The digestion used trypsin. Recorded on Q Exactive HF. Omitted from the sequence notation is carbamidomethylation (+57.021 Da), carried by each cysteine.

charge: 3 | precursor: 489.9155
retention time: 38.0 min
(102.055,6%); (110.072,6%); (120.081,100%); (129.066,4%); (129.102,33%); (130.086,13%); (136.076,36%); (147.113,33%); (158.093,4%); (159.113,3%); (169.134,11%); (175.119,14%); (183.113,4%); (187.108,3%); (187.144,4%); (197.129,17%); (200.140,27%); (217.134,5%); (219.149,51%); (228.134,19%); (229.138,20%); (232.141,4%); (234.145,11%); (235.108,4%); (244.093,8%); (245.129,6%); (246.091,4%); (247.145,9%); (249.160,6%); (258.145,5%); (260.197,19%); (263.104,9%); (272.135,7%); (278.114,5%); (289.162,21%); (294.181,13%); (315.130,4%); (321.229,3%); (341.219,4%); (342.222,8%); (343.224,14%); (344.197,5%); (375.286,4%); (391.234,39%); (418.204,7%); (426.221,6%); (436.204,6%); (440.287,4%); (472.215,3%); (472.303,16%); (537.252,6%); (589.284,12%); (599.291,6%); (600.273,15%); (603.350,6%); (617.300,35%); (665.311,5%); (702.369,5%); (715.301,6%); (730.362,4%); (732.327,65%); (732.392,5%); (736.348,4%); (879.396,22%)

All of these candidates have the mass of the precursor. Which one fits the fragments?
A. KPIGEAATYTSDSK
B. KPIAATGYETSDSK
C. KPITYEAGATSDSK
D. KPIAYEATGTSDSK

Answer: C
b and y ions with a match: 5 for A, 4 for B, 9 for C and 5 for D.

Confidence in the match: confident
Ions assigned: y1 = 147.113, y2 = 234.145, y4 = 436.204, y5 = 537.252, y7 = 665.311, y8 = 736.348, b4 = 440.287, b5 = 603.350, b6 = 732.392, y1-H2O = 129.102, y1-NH3 = 130.086, b3-H2O = 321.229, immonium E = 102.055, immonium Y = 136.076
Probable co-eluting peptide: VFDQAENR (2+, m/z 489.74): y1 = 175.119, b2 = 247.145, y2 = 289.162, y3 = 418.204, y5 = 617.300, y6 = 732.327, y7 = 879.396